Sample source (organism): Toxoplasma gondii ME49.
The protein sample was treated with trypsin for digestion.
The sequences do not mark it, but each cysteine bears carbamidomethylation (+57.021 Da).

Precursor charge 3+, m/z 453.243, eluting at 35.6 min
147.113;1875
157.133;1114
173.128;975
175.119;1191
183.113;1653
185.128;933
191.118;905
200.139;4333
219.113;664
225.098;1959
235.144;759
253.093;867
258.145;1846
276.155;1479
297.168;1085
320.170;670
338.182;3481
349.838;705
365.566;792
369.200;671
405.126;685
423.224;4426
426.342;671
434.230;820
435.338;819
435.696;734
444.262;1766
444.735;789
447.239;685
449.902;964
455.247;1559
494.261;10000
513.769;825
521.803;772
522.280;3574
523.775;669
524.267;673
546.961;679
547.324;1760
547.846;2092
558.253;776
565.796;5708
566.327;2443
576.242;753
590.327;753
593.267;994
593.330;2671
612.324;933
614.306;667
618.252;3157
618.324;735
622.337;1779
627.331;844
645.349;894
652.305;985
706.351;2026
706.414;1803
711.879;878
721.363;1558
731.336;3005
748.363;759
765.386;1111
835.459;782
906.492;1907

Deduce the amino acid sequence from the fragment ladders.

The precursor m/z of 453.243 at charge 3+ translates to a neutral mass of 1356.707 Da.

y ions read from the C-terminal end; the starting point is water plus a proton (19.018):
y1 147.113: +128.095 = K
y2 276.155: +129.042 = E
y3 423.224: +147.069 = F
y4 494.261: +71.037 = A
y5 593.330: +99.069 = V
y6 706.414: +113.084 = L/I
y7 835.459: +129.045 = E
y8 906.492: +71.033 = A
Step from the last y ion to MH+: 451.22 = a gap (residues unknown)

Series: b; read from: N-terminus; start: a proton (1.007):
b? 652.305: +651.298 = a gap (residues unknown)
b? 765.386: +113.081 = L/I

So far the sequence reads [gap 451.22]AELVAFEK, with masses in place of the unread parts. L = Leu or Ile.

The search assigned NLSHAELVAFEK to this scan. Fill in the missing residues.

NLSH accounts for the 451.22 gap (calc. 451.218).
Its calculated mass is 1356.704 Da, and the precursor gives 1356.707.

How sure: 99%
Matched peaks:
  147.113 y1
  191.118 int(AF-CO)
  200.139 a2
  219.113 int(AF)
  225.098 int(SH)
  258.145 y2-H2O
  276.155 y2
  297.168 y5++
  320.170 int(LSH-H2O)
  338.182 int(LSH)
  423.224 y3
  447.239 prec-H2O+++
  494.261 y4
  513.769 y9-NH3++
  522.280 y9++
  565.796 y10++
  593.330 y5
  622.337 y11++
  652.305 b6
  706.414 y6
  748.363 b7-NH3
  765.386 b7
  835.459 y7
  906.492 y8